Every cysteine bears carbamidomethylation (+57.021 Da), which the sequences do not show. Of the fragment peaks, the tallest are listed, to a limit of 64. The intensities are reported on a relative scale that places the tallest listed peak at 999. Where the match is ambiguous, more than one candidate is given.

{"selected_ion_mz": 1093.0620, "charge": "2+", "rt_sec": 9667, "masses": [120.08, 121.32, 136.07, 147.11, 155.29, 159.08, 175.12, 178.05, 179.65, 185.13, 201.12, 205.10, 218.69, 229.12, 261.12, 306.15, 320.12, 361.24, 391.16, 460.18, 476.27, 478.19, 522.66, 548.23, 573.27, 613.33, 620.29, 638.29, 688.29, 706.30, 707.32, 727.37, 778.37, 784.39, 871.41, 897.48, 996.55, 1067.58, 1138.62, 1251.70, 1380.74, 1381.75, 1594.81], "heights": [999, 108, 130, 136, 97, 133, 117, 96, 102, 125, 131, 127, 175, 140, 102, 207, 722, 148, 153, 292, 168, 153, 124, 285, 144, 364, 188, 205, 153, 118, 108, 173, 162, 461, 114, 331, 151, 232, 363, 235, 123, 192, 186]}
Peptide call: SAFGDLDVEIAAVIGNHDTLK
Posterior probability: 0.99
Elemental formula: C96H153N25O33; Precursor error: +1.5 ppm; Explained intensity: 74%; Backbone bonds with an ion: 16 of 20; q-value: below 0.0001; Taxon: Proteus mirabilis; Observed mass: 2184.109 Da; Stretches of unproven order: S1-A2, G4-D5, L6-D7, T19-L20
Matched peaks:
- imm F, 120.08
- y1, 147.11
- b2, 159.08
- int. IA, 185.13
- int. DL-CO, 201.12
- int. FG, 205.10
- int. DL, 229.12
- b3, 306.15
- int. FGD, 320.12
- y3, 361.24
- int. AFGD, 391.16
- b5-H2O, 460.18
- y4, 476.27
- b5, 478.19
- b6-H2O, 573.27
- y5, 613.33
- b7-H2O, 688.29
- b7, 706.30
- y6, 727.37
- y7, 784.39
- y8, 897.48
- y9, 996.55
- y10, 1067.58
- y11, 1138.62
- y12, 1251.70
- y13, 1380.74
- y13 M+1, 1381.75

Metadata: Species in the dataset: Candida albicans and Proteus mirabilis HI4320. Sample details: strain: HI4320; medium: KBM cell culture medium; treatment: none (unconditioned medium); time: 5 h. Digestion: trypsin. MS instrument: Q Exactive HF.